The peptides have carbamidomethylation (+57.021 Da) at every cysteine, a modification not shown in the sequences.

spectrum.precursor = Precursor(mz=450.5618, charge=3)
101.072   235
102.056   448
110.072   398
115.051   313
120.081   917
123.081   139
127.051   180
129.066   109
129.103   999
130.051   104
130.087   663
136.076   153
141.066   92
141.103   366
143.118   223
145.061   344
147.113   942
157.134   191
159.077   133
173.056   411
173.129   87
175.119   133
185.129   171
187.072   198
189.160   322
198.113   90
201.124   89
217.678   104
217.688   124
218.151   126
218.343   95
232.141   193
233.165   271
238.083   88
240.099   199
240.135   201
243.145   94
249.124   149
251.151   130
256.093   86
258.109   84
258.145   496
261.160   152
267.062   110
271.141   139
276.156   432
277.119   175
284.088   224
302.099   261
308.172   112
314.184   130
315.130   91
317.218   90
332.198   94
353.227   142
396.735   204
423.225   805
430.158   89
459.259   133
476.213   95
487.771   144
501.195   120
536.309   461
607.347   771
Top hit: DGEQAK[+114.0429]ALFEK - 0.99
PTMs: a diglycine remnant of ubiquitin on K6; Chemical formula: C58H92N16O21; Calculated monoisotopic mass: 1348.6623 Da; Error: +0.9 ppm; Explained intensity: 67%; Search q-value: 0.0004; Organism: Homo sapiens; Residues whose order the peaks leave open: D1-G2
Peaks accounted for:
101.072   235 "imm. Q"
102.056   448 "imm. E"
110.072   398 "n/a"
115.051   313 "n/a"
120.081   917 "imm. F"
123.081   139 "n/a"
127.051   180 "n/a"
129.066   109 "n/a"
129.103   999 "y1-18"
130.051   104 "n/a"
130.087   663 "y1-17"
136.076   153 "n/a"
141.066   92 "n/a"
141.103   366 "n/a"
143.118   223 "n/a"
145.061   344 "a2"
147.113   942 "y1"
157.134   191 "internal-AL-28"
159.077   133 "internal-GE-28"
173.056   411 "b2"
173.129   87 "n/a"
175.119   133 "n/a"
185.129   171 "internal-AL"
187.072   198 "internal-GE"
189.160   322 "n/a"
198.113   90 "n/a"
201.124   89 "n/a"
217.678   104 "n/a"
217.688   124 "n/a"
218.151   126 "n/a"
218.343   95 "n/a"
232.141   193 "n/a"
233.165   271 "internal-LF-28"
238.083   88 "n/a"
240.099   199 "internal-EQ-18"
240.135   201 "n/a"
243.145   94 "n/a"
249.124   149 "internal-FE-28"
251.151   130 "n/a"
256.093   86 "n/a"
258.109   84 "internal-EQ"
258.145   496 "y2-18"
261.160   152 "internal-LF"
267.062   110 "n/a"
271.141   139 "n/a"
276.156   432 "y2"
277.119   175 "internal-FE"
284.088   224 "b3-18"
302.099   261 "b3"
308.172   112 "n/a"
314.184   130 "internal-AK[+114.0429]"
315.130   91 "internal-GEQ"
317.218   90 "n/a"
332.198   94 "internal-ALF"
353.227   142 "n/a"
396.735   204 "n/a"
423.225   805 "y3"
430.158   89 "b4"
459.259   133 "n/a"
476.213   95 "n/a"
487.771   144 "n/a"
501.195   120 "b5"
536.309   461 "y4"
607.347   771 "y5"

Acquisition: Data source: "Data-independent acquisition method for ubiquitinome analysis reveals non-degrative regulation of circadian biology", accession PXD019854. Organism(s): Homo sapiens. Conditions of this sample: strain: U2OS; material: cells; treatment: MG132 (proteasome inhibitor); dose: 10 µM; time: 4 h; medium: DMEM with 10% fetal bovine serum; extract: diGly (K-ε-GG) antibody enrichment; fraction: pool P2. Enzymatic digestion was performed using trypsin. Recorded with HCD fragmentation (instrument: Q Exactive).